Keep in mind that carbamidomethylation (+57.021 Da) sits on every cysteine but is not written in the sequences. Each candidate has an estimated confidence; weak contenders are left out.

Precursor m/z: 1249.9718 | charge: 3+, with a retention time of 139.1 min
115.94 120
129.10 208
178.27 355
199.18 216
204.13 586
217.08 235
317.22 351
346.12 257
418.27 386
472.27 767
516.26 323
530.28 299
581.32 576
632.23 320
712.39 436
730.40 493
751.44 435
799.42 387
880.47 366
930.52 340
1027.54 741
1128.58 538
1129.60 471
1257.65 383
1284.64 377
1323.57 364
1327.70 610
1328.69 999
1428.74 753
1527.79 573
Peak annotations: 204.13 y(2) +GK, 317.22 y(3) +L, 418.27 y(4) +T, 581.32 y(5) +Y, 751.44 y(7) +GL, 880.47 y(8) +E, 1027.54 y(9) +F, 1128.58 y(10) +T, 1327.70 y(12) +AQ, 1428.74 y(13) +T, 1527.79 y(14) +V, 516.26 b(5), 730.40 b(7) +LT, 930.52 b(9) +SL, 129.10 y(1)-H2O, 712.39 b(7)-H2O, 799.42 b(8)-H2O, 1328.69 b(13)-H2O, 199.18 a(2), 217.08 int(DT), 346.12 int(TDE)
Best hit: ILSSDLTSLDTSLITDEISSEVTAQTFEGLYTLGK [90%]
Mods: none | Elemental formula: C164H267N37O62 | Calculated monoisotopic mass: 3746.8877 Da | Matched intensity: 74% | Cleavages seen: 14 of 34 | Residues whose order the peaks leave open: I1-D5, L6-T7, S8-L9, D10-E21, A24-Q25, G29-L30, G34-K35

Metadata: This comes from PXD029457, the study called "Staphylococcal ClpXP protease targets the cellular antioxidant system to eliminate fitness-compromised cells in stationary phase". Sampled organism(s): Staphylococcus aureus. Proteins were subjected to digestion with trypsin. Tandem mass spectra were obtained on Orbitrap Fusion Lumos.